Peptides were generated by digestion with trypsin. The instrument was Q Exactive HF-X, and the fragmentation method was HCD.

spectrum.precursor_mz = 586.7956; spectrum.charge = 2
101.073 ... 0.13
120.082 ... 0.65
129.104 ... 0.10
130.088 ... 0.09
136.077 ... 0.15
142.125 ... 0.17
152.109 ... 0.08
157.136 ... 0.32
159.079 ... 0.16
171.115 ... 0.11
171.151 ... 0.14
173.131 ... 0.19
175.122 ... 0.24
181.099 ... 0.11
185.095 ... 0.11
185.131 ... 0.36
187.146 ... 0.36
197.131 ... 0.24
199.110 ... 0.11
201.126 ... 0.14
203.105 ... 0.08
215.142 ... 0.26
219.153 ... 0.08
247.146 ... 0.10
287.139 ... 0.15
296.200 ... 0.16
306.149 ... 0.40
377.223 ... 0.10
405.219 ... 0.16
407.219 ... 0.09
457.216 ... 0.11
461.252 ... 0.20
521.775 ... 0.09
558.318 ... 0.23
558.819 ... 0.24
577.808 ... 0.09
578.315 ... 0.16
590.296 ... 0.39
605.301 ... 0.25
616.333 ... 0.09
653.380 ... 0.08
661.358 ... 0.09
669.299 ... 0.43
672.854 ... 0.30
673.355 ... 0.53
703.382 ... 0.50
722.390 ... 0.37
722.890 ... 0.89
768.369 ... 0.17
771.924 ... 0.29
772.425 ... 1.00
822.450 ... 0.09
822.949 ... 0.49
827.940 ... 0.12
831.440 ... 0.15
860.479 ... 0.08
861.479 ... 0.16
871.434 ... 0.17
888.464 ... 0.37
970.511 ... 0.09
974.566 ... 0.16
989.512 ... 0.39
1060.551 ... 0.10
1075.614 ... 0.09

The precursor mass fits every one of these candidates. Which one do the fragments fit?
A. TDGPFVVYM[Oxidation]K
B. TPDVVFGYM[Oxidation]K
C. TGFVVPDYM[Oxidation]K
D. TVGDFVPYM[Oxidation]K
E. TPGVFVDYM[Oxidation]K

(C)

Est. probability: 99%
Assignments: y3 (457.216), y5 (669.299), y6 (768.369), b2 (159.079), b3 (306.149), b4 (405.219), y1-H2O (129.104), y1-NH3 (130.088), y5-CH4SO (605.301), a4 (377.223), Imm-F (120.082), Imm-Y (136.077)